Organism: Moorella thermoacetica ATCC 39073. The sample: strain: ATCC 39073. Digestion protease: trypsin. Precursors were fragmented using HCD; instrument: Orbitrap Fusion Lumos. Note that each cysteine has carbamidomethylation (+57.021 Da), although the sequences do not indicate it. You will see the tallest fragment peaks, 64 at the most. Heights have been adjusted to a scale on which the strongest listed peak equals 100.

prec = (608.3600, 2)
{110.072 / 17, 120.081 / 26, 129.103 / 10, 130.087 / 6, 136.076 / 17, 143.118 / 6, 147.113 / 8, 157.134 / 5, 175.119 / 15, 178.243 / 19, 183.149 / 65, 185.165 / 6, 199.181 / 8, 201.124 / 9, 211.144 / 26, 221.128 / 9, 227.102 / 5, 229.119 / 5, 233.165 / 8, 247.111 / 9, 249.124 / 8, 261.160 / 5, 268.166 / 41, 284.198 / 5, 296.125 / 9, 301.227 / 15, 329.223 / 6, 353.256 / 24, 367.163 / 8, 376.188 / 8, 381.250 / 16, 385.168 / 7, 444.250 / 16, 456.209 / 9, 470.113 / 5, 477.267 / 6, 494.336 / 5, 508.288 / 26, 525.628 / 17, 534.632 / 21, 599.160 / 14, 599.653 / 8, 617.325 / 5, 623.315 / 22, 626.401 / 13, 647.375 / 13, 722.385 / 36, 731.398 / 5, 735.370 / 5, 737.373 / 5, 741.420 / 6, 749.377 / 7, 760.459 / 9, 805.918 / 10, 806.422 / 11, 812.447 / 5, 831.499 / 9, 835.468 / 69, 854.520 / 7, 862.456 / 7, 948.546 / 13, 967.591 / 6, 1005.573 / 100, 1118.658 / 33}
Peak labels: 175.119 [y1 +R] | 508.288 [y4 +IYG] | 623.315 [y5 +D] | 722.385 [y6 +V] | 835.468 [y7 +L] | 948.546 [y8 +I] | 1005.573 [y9 +G] | 1118.658 [y10 +L] | 211.144 [b2 +PL] | 268.166 [b3 +G] | 381.250 [b4 +I] | 494.336 [b5 +L] | 183.149 [a2] | 353.256 [a4] | 201.124 [int(DI-28)] | 229.119 [int(DI)] | 284.198 [int(LGI)] | 136.076 [Imm-Y]
Matches:
- PLGILVDIYGR, probability 0.99
Modified residues: none | Formula: C57H94N14O15 | Theoretical neutral mass: 1214.7023 Da | Mass error: +2.6 ppm | Matched intensity: 55% | Cleavages seen: 8 of 10 | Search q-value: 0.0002 | Precursor neutral mass: 1214.705 Da | Specificity: one end was not made by the enzyme